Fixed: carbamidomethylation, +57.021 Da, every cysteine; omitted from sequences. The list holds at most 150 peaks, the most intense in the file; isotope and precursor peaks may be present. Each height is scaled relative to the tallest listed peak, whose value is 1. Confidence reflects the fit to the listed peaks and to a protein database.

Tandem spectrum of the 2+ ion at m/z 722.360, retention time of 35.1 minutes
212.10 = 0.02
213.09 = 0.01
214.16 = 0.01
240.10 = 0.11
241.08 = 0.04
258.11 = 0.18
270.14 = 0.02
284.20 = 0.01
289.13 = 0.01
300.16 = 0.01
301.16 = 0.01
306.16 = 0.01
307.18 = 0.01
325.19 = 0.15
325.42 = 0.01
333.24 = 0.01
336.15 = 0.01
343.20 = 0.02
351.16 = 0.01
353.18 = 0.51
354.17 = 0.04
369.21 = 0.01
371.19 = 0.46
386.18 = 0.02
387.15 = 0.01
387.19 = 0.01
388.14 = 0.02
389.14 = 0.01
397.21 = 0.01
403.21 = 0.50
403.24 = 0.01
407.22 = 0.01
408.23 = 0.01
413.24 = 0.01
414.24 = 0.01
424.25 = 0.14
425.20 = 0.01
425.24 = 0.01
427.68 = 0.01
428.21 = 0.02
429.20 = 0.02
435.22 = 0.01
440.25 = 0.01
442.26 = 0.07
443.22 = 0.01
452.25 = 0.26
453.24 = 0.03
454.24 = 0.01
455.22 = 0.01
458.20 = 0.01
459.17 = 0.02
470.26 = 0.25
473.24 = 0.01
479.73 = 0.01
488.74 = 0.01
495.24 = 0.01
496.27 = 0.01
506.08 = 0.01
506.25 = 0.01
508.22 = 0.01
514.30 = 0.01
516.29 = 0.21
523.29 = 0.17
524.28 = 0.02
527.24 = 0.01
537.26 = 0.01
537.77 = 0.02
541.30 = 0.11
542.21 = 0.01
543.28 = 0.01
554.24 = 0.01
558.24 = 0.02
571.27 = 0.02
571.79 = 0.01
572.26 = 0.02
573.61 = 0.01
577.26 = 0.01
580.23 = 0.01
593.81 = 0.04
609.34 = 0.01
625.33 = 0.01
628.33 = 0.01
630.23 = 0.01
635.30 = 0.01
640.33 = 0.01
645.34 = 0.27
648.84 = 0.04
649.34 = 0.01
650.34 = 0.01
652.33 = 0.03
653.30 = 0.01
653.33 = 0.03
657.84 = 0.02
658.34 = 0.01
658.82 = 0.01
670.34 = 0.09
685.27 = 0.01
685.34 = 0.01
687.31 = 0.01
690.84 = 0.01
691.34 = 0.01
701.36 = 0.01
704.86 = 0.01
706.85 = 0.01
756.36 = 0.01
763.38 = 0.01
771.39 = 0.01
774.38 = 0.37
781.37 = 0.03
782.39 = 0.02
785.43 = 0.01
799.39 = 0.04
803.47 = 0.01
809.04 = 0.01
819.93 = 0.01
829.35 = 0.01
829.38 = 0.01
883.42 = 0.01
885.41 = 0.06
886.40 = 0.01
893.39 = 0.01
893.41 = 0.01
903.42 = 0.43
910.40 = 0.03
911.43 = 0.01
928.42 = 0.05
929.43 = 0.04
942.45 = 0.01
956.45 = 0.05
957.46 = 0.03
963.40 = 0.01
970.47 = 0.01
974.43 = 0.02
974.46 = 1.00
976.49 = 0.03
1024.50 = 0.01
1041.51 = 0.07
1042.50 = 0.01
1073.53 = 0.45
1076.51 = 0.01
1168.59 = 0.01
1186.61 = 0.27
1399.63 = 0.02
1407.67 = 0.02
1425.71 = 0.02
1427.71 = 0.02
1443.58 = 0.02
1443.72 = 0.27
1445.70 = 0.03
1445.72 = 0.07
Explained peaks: y2 +MR = 306.16 | y3 +P = 403.21 | y4 +L = 516.29 | y5 +E = 645.34 | y6 +E = 774.38 | y7 +E = 903.42 | y8 +A = 974.46 | y9 +V = 1073.53 | y9²⁺ = 537.26 | y10 +L = 1186.61 | y10²⁺ = 593.81 | y11²⁺ +Q = 657.84 | b2 +EQ = 258.11 | b3 +L = 371.19 | b4 +V = 470.26 | b5 +A = 541.30 | b6 +E = 670.34 | b7 +E = 799.39 | b8 +E = 928.42 | b9 +L = 1041.51 | y2-NH3 = 289.13 | y3-NH3 = 386.18 | y6-H2O = 756.36 | y7-H2O = 885.41 | y7-NH3 = 886.40 | y7-H2O²⁺ = 443.22 | y8-H2O = 956.45 | y11-H2O²⁺ = 648.84 | b2-H2O = 240.10 | b2-NH3 = 241.08 | b3-H2O = 353.18 | b3-NH3 = 354.17 | b4-H2O = 452.25 | b4-NH3 = 453.24 | b5-H2O = 523.29 | b6-H2O = 652.33 | b7-H2O = 781.37 | b8-H2O = 910.40 | a4 = 442.26 | precursor = 1443.72 | internal-LVA = 284.20 | internal-VAE = 300.16 | internal-LVAE = 413.24 | internal-VAEE = 429.20 | b4-NH3 isotope = 454.24 | y11-H2O²⁺ isotope = 649.34 | y11²⁺ isotope = 658.34 | b8 isotope = 929.43 | y8-H2O isotope = 957.46
Best candidate: EQLVAEEELPMR
Conf.: very high
Modifications: none; Molecular formula: C61H102N16O22S; Bond coverage: 10 of 11; Protein's organism: Caulobacter vibrioides; Precursor neutral mass: 1442.705 Da; Order taken from the database: M11-R12

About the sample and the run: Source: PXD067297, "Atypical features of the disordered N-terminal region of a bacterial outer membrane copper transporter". The sample is from Caulobacter vibrioides NA1000. Conditions of this sample: strain: NA1000; medium: PYE. Digestion: trypsin. Tandem mass spectra were obtained on timsTOF Pro.